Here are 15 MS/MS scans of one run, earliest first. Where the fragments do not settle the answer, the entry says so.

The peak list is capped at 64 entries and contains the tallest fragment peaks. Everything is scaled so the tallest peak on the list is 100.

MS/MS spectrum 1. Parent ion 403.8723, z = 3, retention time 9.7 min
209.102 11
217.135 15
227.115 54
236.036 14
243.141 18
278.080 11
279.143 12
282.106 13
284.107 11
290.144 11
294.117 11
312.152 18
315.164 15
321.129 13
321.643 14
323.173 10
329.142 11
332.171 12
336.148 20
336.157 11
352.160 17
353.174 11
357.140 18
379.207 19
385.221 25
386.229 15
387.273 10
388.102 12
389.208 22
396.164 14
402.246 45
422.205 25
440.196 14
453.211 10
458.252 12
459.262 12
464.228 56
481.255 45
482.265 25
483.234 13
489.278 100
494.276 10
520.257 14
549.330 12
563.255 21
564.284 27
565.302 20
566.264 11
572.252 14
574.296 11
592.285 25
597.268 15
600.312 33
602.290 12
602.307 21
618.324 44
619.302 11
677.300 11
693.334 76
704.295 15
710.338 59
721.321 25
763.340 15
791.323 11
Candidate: SRYGQESNIR (highly likely, 90%)
Assignments: 402.246 y3 | 489.278 y4 | 618.324 y5 | 464.228 b4 | 592.285 b5 | 721.321 b6 | 385.221 y3-NH3 | 600.312 y5-H2O | 227.115 b2-NH3 | 704.295 b6-NH3 | 352.160 b6-H2O++ | 791.323 b7-NH3 | 396.164 b7-NH3++ | 379.207 a3 | 693.334 a6 | 315.164 int(SNI)

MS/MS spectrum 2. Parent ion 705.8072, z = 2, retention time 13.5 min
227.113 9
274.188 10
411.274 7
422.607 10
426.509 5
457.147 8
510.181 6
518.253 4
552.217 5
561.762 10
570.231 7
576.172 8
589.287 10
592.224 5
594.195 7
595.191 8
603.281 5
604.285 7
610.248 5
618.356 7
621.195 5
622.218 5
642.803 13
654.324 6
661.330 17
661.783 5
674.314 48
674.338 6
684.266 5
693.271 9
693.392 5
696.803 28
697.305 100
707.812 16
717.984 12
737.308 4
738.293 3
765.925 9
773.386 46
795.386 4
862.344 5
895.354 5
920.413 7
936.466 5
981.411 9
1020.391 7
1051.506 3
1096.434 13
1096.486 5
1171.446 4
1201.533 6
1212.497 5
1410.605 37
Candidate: QC[+57.0215]ADYVAANQDR (highly likely, 90%)
Assignments: 603.281 y5 | 674.314 y6 | 773.386 y7 | 936.466 y8 | 561.762 y10++ | 457.147 b4-H2O | 621.195 b5-NH3 | 862.344 b8-NH3 | 696.803 precursor-H2O++ | 697.305 precursor-NH3++ | 1410.605 precursor

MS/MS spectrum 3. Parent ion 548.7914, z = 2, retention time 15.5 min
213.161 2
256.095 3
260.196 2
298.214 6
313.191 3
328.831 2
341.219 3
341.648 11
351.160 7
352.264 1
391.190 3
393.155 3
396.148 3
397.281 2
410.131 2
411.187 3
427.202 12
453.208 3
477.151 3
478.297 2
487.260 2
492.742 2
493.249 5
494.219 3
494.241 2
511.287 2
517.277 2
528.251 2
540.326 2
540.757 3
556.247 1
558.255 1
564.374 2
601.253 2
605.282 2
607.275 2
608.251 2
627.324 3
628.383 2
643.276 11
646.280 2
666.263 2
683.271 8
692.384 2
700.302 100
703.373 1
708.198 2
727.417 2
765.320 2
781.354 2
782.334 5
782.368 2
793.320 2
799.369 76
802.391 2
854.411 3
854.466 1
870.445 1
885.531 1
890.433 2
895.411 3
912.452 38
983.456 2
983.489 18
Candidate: IAIVGSEHDR (almost certain, 99%)
Assignments: 427.202 y3 | 556.247 y4 | 643.276 y5 | 700.302 y6 | 799.369 y7 | 912.452 y8 | 983.489 y9 | 298.214 b3 | 397.281 b4 | 683.271 y6-NH3 | 341.648 y6-H2O++ | 781.354 y7-H2O | 782.334 y7-NH3 | 213.161 int(IV) | 341.219 int(AIVG)

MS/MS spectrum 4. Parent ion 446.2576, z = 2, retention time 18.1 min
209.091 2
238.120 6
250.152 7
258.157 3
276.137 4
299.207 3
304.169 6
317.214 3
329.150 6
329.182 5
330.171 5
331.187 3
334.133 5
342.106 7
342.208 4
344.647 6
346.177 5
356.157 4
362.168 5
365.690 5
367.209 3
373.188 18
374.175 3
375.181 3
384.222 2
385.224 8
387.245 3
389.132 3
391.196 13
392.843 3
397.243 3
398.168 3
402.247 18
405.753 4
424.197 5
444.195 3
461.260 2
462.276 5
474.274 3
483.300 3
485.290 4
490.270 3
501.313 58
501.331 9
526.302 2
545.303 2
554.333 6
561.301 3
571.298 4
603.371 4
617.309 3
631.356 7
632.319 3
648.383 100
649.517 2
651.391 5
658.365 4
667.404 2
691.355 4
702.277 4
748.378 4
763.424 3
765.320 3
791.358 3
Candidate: DKFVGGLR (highly likely, 90%)
Assignments: 402.247 y4 | 501.313 y5 | 648.383 y6 | 391.196 b3 | 490.270 b4 | 385.224 y4-NH3 | 631.356 y6-NH3 | 373.188 b3-H2O | 374.175 b3-NH3

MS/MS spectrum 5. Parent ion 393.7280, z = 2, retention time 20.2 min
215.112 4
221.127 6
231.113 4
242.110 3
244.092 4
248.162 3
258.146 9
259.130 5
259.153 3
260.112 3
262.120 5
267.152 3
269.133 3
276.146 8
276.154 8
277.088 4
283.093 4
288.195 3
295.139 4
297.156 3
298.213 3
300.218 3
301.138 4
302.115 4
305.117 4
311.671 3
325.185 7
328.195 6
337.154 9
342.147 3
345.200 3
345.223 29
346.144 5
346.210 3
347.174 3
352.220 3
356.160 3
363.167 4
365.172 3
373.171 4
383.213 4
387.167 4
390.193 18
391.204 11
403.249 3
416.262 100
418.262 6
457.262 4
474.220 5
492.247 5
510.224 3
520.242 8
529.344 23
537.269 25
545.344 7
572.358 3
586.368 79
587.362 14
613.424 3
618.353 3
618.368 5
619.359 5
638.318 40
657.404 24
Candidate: EAGLALGR (almost certain, 99%)
Assignments: 345.223 y3 | 416.262 y4 | 529.344 y5 | 586.368 y6 | 657.404 y7 | 215.112 y2-NH3 | 328.195 y3-NH3 | 298.213 int(LAL)

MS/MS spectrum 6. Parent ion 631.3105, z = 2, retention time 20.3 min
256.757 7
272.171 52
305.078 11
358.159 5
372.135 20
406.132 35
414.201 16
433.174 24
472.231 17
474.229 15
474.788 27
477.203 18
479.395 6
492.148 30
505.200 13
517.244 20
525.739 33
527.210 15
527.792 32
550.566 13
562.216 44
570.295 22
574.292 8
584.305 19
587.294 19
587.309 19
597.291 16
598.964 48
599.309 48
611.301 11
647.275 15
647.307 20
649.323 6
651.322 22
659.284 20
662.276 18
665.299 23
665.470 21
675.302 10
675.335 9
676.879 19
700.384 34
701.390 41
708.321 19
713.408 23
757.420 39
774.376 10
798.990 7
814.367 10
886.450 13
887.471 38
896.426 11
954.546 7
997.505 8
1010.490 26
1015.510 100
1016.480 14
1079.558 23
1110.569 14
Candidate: VM[+15.9949]EEGIVTDPR (almost certain, 99%)
Assignments: 272.171 y2 | 587.309 y5 | 757.420 y7 | 886.450 y8 | 1015.510 y9 | 505.200 b4 | 562.216 b5 | 675.302 b6 | 774.376 b7 | 570.295 y5-NH3 | 997.505 y9-H2O | 611.301 b6-CH4SO | 477.203 a4 | 647.307 a6 | 599.309 precursor-CH4SO++

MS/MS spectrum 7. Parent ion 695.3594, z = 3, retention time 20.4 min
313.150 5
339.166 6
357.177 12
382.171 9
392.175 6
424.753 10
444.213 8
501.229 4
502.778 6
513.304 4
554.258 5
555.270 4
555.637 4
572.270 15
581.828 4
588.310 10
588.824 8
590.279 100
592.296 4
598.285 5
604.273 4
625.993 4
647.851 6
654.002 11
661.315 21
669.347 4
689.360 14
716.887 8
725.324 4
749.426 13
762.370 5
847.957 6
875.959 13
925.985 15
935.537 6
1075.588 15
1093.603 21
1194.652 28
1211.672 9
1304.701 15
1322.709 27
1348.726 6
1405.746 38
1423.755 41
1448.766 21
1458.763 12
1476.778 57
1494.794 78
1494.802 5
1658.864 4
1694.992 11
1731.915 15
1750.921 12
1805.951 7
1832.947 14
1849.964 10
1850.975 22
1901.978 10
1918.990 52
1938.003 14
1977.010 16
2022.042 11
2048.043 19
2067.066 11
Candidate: KAIAEHVVSSATQTAPTGTSGA (almost certain, 99%)
Assignments: 392.175 y5 | 590.279 y7 | 661.315 y8 | 762.370 y9 | 513.304 b5 | 749.426 b7 | 424.753 b8++ | 935.537 b9 | 1093.603 b11 | 1194.652 b12 | 1322.709 b13 | 1423.755 b14 | 1494.794 b15 | 1850.975 b19 | 925.985 b19++ | 1938.003 b20 | 572.270 y7-H2O | 502.778 b10-H2O++ | 1075.588 b11-H2O | 588.824 b12-H2O++ | 1304.701 b13-H2O | 1405.746 b14-H2O | 1476.778 b15-H2O | 1731.915 b18-H2O | 1832.947 b19-H2O | 1977.010 b21-H2O | 689.360 precursor-H2O+++ | 357.177 int(PTGT) | 444.213 int(PTGTS) | 501.229 int(PTGTSG)

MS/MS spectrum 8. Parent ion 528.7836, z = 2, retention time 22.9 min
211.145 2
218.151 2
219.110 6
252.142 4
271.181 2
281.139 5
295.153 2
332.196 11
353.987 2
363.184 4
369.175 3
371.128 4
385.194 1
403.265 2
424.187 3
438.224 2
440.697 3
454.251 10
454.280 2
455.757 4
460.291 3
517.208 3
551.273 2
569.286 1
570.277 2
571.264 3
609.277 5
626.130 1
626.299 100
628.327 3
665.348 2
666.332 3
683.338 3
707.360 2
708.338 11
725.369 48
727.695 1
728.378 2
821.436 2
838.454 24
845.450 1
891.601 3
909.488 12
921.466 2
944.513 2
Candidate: FALVGDAAHR (almost certain, 99%)
Assignments: 454.251 y4 | 626.299 y6 | 725.369 y7 | 363.184 y7++ | 838.454 y8 | 909.488 y9 | 219.110 b2 | 332.196 b3 | 295.153 y2-NH3 | 551.273 y5-H2O | 609.277 y6-NH3 | 707.360 y7-H2O | 708.338 y7-NH3

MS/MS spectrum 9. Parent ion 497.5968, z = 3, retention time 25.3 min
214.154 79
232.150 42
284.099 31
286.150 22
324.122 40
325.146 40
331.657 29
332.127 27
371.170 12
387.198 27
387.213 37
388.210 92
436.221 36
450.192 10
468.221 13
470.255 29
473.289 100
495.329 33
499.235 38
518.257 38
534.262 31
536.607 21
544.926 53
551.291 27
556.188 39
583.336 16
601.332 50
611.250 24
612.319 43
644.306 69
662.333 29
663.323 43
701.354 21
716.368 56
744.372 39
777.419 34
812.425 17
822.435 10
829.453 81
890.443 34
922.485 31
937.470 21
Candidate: M[+15.9949]VLTSNLRVNGDR (about even, 60%)
Assignments: 716.368 y6 | 829.453 y7 | 601.332 b11++ | 812.425 y7-NH3 | 644.306 b6-H2O

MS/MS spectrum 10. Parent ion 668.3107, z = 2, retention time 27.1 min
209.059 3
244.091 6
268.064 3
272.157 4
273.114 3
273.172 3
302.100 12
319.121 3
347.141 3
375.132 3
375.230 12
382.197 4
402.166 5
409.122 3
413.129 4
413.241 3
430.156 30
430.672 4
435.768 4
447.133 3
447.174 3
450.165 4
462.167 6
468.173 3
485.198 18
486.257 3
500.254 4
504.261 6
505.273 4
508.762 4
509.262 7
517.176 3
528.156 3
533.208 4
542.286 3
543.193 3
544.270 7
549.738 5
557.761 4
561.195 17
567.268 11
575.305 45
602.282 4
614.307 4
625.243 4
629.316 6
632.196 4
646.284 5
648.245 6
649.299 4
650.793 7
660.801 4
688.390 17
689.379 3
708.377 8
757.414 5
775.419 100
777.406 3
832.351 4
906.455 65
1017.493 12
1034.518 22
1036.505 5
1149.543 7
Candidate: DADQMSIAEVEK (almost certain, 99%)
Assignments: 375.230 y3 | 504.261 y4 | 575.305 y5 | 688.390 y6 | 775.419 y7 | 906.455 y8 | 1034.518 y9 | 1149.543 y10 | 302.100 b3 | 430.156 b4 | 561.195 b5 | 832.351 b8 | 486.257 y4-H2O | 757.414 y7-H2O | 1017.493 y9-NH3 | 508.762 y9-H2O++ | 602.282 y11-NH3++ | 413.129 b4-NH3 | 543.193 b5-H2O | 244.091 int(DQ) | 375.132 int(DQM) | 413.241 int(IAEV) | 462.167 int(DQMS)

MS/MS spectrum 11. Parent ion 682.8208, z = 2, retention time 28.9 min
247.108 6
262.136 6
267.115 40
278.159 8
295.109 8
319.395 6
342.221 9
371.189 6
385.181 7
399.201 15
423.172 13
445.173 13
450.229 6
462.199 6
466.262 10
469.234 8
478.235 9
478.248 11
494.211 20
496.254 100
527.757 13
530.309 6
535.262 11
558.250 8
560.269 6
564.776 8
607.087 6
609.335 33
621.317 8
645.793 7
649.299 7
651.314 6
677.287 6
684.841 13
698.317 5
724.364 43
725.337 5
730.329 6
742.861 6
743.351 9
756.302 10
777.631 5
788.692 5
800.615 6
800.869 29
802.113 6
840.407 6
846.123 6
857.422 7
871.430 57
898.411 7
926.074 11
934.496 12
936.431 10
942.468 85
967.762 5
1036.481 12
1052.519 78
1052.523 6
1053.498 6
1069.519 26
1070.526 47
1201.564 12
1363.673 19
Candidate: YMQAFDIPHDK (almost certain, 99%)
Assignments: 262.136 y2 | 399.201 y3 | 496.254 y4 | 609.335 y5 | 724.364 y6 | 871.430 y7 | 942.468 y8 | 1070.526 y9 | 1201.564 y10 | 295.109 b2 | 423.172 b3 | 494.211 b4 | 756.302 b6 | 478.235 y4-H2O | 1052.519 y9-H2O | 1053.498 y9-NH3 | 267.115 a2 | 462.199 int(QAFD)

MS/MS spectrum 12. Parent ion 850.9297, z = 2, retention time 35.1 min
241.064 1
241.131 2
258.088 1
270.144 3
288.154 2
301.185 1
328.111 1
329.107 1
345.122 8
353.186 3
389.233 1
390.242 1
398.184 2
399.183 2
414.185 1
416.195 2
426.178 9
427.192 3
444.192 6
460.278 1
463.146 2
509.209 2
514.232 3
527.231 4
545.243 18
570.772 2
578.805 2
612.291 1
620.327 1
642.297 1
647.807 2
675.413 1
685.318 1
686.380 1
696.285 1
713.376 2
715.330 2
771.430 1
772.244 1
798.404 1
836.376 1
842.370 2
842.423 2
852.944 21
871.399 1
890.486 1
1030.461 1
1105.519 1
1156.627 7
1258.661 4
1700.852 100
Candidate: C[+57.0215]PSVTPAEGGALTALEK (almost certain, 99%)
Assignments: 389.233 y3 | 460.278 y4 | 1156.627 y12 | 578.805 y12++ | 258.088 b2 | 345.122 b3 | 444.192 b4 | 545.243 b5 | 642.297 b6 | 842.370 b8 | 620.327 y13-H2O++ | 713.376 y15-H2O++ | 426.178 b4-H2O | 527.231 b5-H2O | 416.195 a4 | 842.423 precursor-NH3++ | 1700.852 precursor | 270.144 int(TPA) | 288.154 int(SVT)

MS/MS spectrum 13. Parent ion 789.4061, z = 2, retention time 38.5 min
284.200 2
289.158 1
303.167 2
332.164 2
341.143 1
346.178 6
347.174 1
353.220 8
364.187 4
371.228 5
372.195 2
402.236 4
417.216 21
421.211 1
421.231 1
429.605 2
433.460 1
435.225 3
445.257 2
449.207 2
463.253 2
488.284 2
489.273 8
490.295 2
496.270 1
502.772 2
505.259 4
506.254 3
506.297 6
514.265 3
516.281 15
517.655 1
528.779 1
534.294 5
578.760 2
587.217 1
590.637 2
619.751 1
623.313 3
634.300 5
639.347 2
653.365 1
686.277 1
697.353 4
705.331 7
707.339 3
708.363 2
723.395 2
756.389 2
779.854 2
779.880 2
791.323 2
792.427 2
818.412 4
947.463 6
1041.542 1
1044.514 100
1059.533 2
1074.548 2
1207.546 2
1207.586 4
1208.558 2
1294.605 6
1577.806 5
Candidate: LAVSYPEIAEMQAR (almost certain, 99%)
Assignments: 505.259 y4 | 634.300 y5 | 705.331 y6 | 818.412 y7 | 947.463 y8 | 1044.514 y9 | 1207.586 y10 | 1294.605 y11 | 697.353 y12++ | 284.200 b3 | 371.228 b4 | 534.294 b5 | 353.220 b4-H2O | 516.281 b5-H2O | 506.297 a5 | 1577.806 precursor | 421.211 int(AVSY)

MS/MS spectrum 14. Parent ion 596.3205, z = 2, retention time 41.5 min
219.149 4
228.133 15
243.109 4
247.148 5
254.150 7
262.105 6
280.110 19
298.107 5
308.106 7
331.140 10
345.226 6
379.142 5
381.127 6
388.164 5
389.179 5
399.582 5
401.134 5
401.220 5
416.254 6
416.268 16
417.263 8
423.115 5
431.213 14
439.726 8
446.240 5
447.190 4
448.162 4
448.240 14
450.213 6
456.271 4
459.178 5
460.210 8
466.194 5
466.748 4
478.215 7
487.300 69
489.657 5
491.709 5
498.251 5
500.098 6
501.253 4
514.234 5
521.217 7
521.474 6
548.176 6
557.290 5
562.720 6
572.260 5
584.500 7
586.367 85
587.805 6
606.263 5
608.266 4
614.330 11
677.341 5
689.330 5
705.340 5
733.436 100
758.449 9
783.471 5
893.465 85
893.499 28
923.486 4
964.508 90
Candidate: GGIAC[+57.0215]FVAAVAR (almost certain, 99%)
Assignments: 345.226 y3 | 416.268 y4 | 487.300 y5 | 586.367 y6 | 733.436 y7 | 893.465 y8 | 964.508 y9 | 228.133 b3 | 606.263 b6 | 705.340 b7 | 677.341 a7 | 587.805 precursor-NH3++ | 280.110 int(C[+57.0215]F-CO) | 308.106 int(C[+57.0215]F) | 379.142 int(AC[+57.0215]F) | 478.215 int(AC[+57.0215]FV)

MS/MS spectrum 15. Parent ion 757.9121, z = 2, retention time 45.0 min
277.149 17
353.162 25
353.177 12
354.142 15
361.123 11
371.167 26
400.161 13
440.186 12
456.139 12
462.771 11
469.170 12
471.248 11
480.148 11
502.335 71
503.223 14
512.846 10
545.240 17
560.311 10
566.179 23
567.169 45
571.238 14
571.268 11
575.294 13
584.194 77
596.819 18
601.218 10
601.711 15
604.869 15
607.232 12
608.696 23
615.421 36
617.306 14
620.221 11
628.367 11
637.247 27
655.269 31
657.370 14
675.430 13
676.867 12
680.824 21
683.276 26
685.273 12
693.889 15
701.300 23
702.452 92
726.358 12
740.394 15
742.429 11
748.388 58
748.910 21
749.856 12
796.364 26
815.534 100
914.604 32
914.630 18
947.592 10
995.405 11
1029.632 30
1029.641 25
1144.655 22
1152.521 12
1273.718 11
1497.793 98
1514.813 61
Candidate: QNQDDVLSLLTIR (almost certain, 99%)
Assignments: 502.335 y4 | 615.421 y5 | 702.452 y6 | 815.534 y7 | 914.604 y8 | 1029.632 y9 | 1144.655 y10 | 693.889 y12++ | 371.167 b3 | 601.218 b5 | 353.162 b3-H2O | 354.142 b3-NH3 | 469.170 b4-NH3 | 584.194 b5-NH3 | 748.910 precursor-H2O++ | 1514.813 precursor

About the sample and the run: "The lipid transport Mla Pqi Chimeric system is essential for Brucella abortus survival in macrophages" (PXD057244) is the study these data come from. Species: Brucella abortus. Protein cleavage by trypsin. MS instrument: timsTOF Pro.